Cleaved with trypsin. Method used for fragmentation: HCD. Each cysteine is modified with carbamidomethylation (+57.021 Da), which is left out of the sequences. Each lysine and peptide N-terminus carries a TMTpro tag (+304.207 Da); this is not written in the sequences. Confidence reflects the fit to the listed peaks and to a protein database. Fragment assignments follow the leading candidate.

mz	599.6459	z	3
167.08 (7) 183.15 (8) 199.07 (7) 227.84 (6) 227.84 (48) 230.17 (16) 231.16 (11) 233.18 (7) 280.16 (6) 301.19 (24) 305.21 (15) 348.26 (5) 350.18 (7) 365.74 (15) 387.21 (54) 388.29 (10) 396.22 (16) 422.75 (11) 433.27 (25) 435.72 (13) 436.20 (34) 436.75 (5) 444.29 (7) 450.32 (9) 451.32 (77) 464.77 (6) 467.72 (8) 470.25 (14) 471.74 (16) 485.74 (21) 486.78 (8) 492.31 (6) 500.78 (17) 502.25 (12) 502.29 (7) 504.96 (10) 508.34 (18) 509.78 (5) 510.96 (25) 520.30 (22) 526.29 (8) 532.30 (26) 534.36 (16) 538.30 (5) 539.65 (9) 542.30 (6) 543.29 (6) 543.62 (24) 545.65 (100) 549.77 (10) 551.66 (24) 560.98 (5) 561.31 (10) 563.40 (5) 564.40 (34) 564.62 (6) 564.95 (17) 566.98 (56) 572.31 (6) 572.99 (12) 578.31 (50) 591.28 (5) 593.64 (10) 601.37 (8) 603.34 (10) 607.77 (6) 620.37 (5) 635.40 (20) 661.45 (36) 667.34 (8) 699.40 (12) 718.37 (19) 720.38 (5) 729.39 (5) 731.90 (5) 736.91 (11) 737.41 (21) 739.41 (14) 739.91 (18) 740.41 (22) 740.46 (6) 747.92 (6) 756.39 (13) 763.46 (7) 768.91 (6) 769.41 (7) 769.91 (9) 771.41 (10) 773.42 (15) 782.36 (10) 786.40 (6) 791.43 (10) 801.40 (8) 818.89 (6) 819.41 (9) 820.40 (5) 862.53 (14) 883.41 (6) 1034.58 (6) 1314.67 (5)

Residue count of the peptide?
Length: 10 residues.

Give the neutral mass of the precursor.
In daltons, 1795.916, from (m/z − 1.00728) × 3.

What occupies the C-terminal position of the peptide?
Lysine, K.

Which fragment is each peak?
451.32 y1; 699.40 y3; 231.16 b1²⁺; 350.18 b3²⁺; 436.20 b5²⁺; 485.74 b6²⁺; 549.77 b7²⁺; 534.36 y2-CH4SO; 635.40 y3-CH4SO; 763.46 y4-CH4SO; 862.53 y5-CH4SO; 1034.58 y7-CH4SO; 601.37 b3-H3PO4; 301.19 b3-H3PO4²⁺; 773.42 b5-H3PO4; 387.21 b5-H3PO4²⁺; 436.75 b6-H3PO4²⁺; 500.78 b7-H3PO4²⁺; 591.28 b8-H2O²⁺; 566.98 precursor-H3PO4³⁺; 578.31 precursor-CH4SO³⁺; 593.64 precursor-H2O³⁺; 305.21 tag ion

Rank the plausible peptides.
RAS[+79.9663]GDVQTM[+15.9949]K (confident, 99%)

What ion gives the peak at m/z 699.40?
Peak m/z 699.40 -> y3: the last 3 residues (TMK), charge 1+.

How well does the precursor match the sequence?
By calculation the m/z is 599.6456, which means an error of +0.6 ppm.

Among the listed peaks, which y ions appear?
y1 and y3.

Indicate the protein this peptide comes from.
DENN domain-containing protein 4C (DENND4C, Q5VZ89), residues 1611 to 1620.